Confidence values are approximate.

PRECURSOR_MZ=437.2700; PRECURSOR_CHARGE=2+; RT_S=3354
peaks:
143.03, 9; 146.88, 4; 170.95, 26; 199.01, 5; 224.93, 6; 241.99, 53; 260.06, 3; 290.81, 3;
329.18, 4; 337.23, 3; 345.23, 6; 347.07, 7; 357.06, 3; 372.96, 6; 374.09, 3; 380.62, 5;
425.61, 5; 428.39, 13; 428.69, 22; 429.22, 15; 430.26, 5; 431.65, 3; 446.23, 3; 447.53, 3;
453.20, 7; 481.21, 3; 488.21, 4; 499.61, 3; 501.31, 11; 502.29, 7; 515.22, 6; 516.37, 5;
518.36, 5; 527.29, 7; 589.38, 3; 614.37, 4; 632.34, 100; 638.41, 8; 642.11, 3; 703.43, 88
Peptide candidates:
1. VAAMAAVIK (near certain, 99%)
Mods: none | Calculated monoisotopic mass: 872.5154 Da | Mass error: +11.5 ppm | Intensity explained: 68% | Cleavages seen: 5 of 8 | Protein's organism: Desulfococcus multivorans | Precursor neutral mass: 872.525 Da | Order not shown by the fragments: V1-A2, I8-K9
Annotation: 143.03 = a2, 170.95 = b2, 241.99 = b3, 260.06 = y2, 428.39 = p-18(2+), 429.22 = p-17(2+), 501.31 = y5, 515.22 = b6, 632.34 = y6, 703.43 = y7

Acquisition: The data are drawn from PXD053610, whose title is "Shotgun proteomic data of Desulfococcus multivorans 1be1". The sample was obtained from Desulfococcus multivorans DSM 2059. Sample details: strain: 1be1 (DSM 2059); material: cells; extract: whole-cell lysate, tryptic digest (soluble proteins, shotgun). The protease used was trypsin. MS instrument: Bruker Daltonics amaZon series. Fragment m/z values are accurate only to about 0.5.